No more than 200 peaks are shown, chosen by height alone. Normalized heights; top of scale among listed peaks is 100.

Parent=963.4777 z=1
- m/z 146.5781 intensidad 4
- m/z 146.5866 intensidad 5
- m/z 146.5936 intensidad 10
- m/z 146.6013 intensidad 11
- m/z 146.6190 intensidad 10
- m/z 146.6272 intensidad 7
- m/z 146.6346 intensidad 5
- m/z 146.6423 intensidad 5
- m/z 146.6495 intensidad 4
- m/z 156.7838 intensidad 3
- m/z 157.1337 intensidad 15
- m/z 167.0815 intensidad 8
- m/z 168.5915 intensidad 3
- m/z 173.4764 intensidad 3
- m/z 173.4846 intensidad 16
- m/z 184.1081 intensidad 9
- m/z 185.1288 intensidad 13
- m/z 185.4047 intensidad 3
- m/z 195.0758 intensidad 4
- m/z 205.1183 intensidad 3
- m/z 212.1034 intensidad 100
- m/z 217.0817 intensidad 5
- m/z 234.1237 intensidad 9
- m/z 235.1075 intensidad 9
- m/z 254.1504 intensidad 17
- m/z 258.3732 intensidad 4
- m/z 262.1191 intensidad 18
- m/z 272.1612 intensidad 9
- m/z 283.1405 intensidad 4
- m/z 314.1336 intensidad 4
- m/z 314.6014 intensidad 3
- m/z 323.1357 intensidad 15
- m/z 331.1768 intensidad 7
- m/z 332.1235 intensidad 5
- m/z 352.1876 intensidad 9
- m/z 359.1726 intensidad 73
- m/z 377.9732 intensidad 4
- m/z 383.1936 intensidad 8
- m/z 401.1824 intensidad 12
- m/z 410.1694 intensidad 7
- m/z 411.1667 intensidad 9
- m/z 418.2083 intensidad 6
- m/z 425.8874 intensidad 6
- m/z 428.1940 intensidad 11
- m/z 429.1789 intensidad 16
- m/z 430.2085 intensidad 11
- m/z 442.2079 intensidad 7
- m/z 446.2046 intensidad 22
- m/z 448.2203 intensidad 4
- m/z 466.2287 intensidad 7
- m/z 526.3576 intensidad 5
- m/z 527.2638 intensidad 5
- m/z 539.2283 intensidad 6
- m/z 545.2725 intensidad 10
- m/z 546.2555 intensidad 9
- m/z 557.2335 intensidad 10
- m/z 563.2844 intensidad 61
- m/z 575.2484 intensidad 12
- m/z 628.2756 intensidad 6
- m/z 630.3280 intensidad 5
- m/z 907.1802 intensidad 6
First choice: AISEPNFSV (high)
Calculated monoisotopic mass: 962.4709 Da | Precursor error: -0.5 ppm | Explained intensity: 36% | Backbone bonds with an ion: 6 of 8 | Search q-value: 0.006 | Precursor neutral mass: 962.470 Da | Stretches of unproven order: A1-I2, S8-V9
Peak annotations: 157.1337 [a_2], 185.1288 [b_2], 205.1183 [y_2], 272.1612 [b_3], 314.1336 [internal SEP], 352.1876 [y_3], 359.1726 [internal PNF], 383.1936 [b_4-18], 446.2046 [internal PNFS], 448.2203 [y_4-18], 466.2287 [y_4], 545.2725 [y_5-18], 546.2555 [y_5-17], 563.2844 [y_5]

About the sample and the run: The sample under study is from Homo sapiens. The sample: run type: fraction series; strain: SK-N-MC expressing HLA-A*02:01; material: cells; health: Ewing sarcoma; treatment: untreated; extract: HLA class I peptides (bb7.2 immunoprecipitation); fraction: 8. Digestion enzyme: none used. The data come from Orbitrap Fusion.